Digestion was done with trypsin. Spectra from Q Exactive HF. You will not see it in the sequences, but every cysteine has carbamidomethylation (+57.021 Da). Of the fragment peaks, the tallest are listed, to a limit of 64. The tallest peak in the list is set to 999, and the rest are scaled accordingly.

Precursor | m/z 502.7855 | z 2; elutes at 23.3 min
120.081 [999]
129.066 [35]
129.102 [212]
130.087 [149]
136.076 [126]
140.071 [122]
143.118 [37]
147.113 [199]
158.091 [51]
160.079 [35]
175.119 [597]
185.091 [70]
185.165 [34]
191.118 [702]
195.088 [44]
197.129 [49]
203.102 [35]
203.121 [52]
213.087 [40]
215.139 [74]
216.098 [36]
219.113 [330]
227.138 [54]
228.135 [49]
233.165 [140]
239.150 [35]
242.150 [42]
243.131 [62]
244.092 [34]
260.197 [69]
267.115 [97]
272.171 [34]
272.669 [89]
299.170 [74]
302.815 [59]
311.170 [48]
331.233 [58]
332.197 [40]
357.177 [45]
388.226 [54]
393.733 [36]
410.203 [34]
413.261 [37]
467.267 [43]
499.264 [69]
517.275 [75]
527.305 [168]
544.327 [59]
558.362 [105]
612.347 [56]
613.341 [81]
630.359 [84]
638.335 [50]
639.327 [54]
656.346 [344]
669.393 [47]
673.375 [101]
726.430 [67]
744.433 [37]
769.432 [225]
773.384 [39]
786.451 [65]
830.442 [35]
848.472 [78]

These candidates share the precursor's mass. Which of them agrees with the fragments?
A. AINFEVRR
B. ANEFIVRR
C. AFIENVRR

C, sequence AFIENVRR. Matched b and y ions stand at 4 for A, 3 for B and 9 for C.

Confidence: very high, 98%
Matched peaks: 120.081 (imm F), 158.091 (y1-NH3), 175.119 (y1), 191.118 (a2), 216.098 (EN-CO internal), 219.113 (b2), 244.092 (EN internal), 272.669 (y4++), 332.197 (b3), 357.177 (IEN internal), 393.733 (y6++), 413.261 (y3-NH3), 467.267 (y7++), 499.264 (ENVR internal), 527.305 (y4-NH3), 544.327 (y4), 656.346 (b6-H2O), 673.375 (y5), 769.432 (y6-NH3), 786.451 (y6)